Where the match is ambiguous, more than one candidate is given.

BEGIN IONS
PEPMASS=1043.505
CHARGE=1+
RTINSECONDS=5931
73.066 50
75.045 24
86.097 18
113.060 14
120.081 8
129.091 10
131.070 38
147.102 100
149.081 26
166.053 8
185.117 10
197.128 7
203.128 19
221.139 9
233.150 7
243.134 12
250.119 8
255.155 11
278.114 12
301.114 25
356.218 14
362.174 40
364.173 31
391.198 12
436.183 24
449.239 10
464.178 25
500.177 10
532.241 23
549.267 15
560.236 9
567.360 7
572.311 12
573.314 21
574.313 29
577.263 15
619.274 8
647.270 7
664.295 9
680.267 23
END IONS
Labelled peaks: y2 (233.15) | b3 (301.11) | b4 (464.18) | b5 (577.26) | b6 (664.30) | y4-H2O (449.24) | b5-NH3 (560.24) | b6-NH3 (647.27) | a4 (436.18) | a5 (549.27) | L/I immonium (86.10) | F immonium (120.08)
Candidate peptides:
1) GENYLSFTL 99%
PTMs: none | Formula: C48H70N10O16 | Theoretical neutral mass: 1042.4971 Da | Share of listed intensity explained: 23% | Bonds covered: 5 of 8 | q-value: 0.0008 | From protein: Sortilin-related receptor (SORL1, Q92673) | Position in protein: 1759-1767 | Residues whose order the peaks leave open: G1-N3, T8-L9

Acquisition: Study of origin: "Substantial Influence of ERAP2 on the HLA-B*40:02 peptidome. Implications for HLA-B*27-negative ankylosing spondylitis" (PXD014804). Species sampled: Homo sapiens. Sample conditions: strain: HMy2.C1R transfected with HLA-B*40:02; material: B lymphoblastoid cells; extract: HLA class I-bound peptides (W6/32 immunoaffinity, acid elution). Protease digestion: not performed. Fragmentation: HCD; instrument: Q Exactive.